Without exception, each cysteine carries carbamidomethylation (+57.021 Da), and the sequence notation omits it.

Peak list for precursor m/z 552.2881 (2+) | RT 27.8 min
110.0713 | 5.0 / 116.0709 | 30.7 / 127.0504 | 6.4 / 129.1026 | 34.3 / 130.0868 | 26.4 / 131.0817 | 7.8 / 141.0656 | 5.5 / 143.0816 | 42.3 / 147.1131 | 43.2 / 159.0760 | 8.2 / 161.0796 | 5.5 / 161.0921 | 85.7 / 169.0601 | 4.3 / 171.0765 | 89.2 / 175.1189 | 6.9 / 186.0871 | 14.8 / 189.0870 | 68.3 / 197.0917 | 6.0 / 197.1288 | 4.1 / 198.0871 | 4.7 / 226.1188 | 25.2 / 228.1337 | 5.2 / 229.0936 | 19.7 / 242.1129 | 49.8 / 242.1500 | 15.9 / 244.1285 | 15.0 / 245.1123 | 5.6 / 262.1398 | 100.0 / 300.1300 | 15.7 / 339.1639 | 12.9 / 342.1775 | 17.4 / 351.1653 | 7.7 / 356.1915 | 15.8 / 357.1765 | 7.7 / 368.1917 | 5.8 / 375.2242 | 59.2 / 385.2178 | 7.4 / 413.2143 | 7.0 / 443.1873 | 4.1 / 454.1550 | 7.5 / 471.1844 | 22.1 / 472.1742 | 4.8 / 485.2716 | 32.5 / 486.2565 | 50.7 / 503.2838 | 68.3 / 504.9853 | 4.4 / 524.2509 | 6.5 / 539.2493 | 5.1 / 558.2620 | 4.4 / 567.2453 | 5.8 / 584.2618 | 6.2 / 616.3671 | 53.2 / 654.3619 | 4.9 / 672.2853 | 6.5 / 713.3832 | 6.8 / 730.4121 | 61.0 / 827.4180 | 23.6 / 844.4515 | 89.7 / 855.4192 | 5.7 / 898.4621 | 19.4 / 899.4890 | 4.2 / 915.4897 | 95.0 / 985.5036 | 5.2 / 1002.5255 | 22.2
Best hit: TSANNIQIDK
Confidence: confident, 99%
PTMs: none | Monoisotopic mass: 1102.5619 Da | Error: -0.2 ppm | Share of listed intensity explained: 82% | Bonds covered: 9 of 9 | Protein: N-acetylgalactosamine kinase (GALK2, Q01415) | Protein positions: 93-102 | Organism: Homo sapiens | Order not fixed by the main ion series: none
Peaks accounted for: 262.1398 y2, 915.4897 y8, 844.4515 y7, 171.0765 b2-H2O, 161.0921 a2, 189.0870 b2, 503.2838 y4, 730.4121 y6, 375.2242 y3, 616.3671 y5, 486.2565 y4-NH3, 242.1129 b3-H2O, 147.1131 y1, 129.1026 y1-H2O, 485.2716 y4-H2O, 130.0868 y1-NH3, 1002.5255 y9, 471.1844 b5-NH3, 229.0936 NN internal, 898.4621 y8-NH3, 342.1775 NNI internal, 242.1500 IQ internal, 356.1915 NIQ internal, 300.1300 ANN internal, 244.1285 y2-H2O, 186.0871 AN internal, 159.0760 SA internal, 131.0817 SA-CO internal, 357.1765 QID internal, 413.2143 ANNI internal, 713.3832 y6-NH3, 245.1123 y2-NH3, 141.0656 SA-H2O internal, 228.1337 NI internal, 985.5036 y9-NH3

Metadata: Taxon: Homo sapiens. Note that fragmentation was by HCD.